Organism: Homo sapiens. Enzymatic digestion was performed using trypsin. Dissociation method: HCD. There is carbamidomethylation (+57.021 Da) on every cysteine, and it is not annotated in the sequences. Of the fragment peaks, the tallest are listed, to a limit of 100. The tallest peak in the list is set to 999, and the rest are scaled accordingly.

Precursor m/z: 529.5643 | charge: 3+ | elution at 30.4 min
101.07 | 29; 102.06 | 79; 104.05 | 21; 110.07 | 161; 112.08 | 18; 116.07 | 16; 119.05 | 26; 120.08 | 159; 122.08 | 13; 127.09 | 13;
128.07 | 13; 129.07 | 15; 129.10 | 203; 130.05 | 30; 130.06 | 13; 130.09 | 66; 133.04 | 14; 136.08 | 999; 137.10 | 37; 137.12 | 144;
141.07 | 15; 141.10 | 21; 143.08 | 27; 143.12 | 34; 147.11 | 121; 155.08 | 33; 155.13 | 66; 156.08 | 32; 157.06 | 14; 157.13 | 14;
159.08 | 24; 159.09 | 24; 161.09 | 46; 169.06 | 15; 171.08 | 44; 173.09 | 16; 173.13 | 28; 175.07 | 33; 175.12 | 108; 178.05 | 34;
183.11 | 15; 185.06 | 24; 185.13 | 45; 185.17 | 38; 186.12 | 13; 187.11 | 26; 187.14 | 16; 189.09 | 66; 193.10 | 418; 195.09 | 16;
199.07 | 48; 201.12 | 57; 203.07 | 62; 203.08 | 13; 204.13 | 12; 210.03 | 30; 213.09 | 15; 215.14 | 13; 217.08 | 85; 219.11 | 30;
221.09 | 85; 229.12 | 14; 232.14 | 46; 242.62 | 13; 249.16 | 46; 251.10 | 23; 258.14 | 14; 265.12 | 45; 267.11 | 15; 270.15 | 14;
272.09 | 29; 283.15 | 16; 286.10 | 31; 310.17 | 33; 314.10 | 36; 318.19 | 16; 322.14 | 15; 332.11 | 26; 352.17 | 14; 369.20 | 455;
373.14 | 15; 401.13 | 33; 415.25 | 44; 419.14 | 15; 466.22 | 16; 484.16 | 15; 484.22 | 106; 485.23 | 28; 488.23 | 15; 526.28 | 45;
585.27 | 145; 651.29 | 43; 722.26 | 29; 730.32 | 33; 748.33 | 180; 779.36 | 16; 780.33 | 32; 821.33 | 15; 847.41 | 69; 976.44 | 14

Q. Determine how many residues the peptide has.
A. Peptide length = 14 residues.

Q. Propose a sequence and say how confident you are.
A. GYTSDSEVYTDHGR, 99%

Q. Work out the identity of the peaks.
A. 102.06 (imm E), 110.07 (imm H), 136.08 (imm Y), 161.09 (int(TS-CO)), 171.08 (int(TS-H2O)), 175.07 (int(SD-CO)), 175.12 (y1), 185.06 (int(SD-H2O)), 189.09 (int(TS)), 193.10 (a2), 195.09 (int(HG)), 199.07 (int(SE-H2O)), 201.12 (int(EV-CO)), 203.07 (int(SD)), 203.08 (b2-H2O), 217.08 (int(SE)), 221.09 (b2), 229.12 (int(EV)), 232.14 (y2), 242.62 (y4 2+), 265.12 (int(YT)), 314.10 (int(DSE-H2O)), 322.14 (b3), 332.11 (int(DSE)), 352.17 (y3-NH3), 369.20 (y3), 419.14 (int(SDSE)), 466.22 (y4-H2O), 484.22 (y4), 585.27 (y5), 722.26 (b7-H2O), 748.33 (y6), 821.33 (b8-H2O), 847.41 (y7), 976.44 (y8)

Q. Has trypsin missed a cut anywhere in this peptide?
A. Count: 0.

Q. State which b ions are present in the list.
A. b2 and b3.